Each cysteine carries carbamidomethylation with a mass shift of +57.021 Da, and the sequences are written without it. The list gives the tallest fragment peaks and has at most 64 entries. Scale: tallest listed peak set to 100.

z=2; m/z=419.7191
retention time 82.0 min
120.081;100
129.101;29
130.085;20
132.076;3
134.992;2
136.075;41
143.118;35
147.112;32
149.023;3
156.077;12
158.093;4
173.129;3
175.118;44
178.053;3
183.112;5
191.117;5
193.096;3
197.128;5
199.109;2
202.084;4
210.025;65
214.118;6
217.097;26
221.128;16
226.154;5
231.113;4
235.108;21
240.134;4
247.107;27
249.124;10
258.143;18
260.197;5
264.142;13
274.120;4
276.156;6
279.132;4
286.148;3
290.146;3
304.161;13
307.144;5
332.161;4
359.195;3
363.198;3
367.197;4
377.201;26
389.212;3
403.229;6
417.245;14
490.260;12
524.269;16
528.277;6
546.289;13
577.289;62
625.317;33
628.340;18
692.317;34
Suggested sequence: KPTYSDK
Conf.: 0.40
Alternative assignments: none
Observed mass: 837.424 Da
Annotation:
m/z 129.10: y1-H2O
m/z 130.09: y1-NH3
m/z 136.08: imm. Y
m/z 147.11: y1
m/z 226.15: b2
m/z 307.14: y5++
m/z 490.26: b4
m/z 577.29: b5
m/z 692.32: b6

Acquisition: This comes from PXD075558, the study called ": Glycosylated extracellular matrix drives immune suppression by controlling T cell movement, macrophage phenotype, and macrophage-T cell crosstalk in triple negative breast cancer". The sample analysed here came from Homo sapiens. Digested with trypsin. Run on Q Exactive.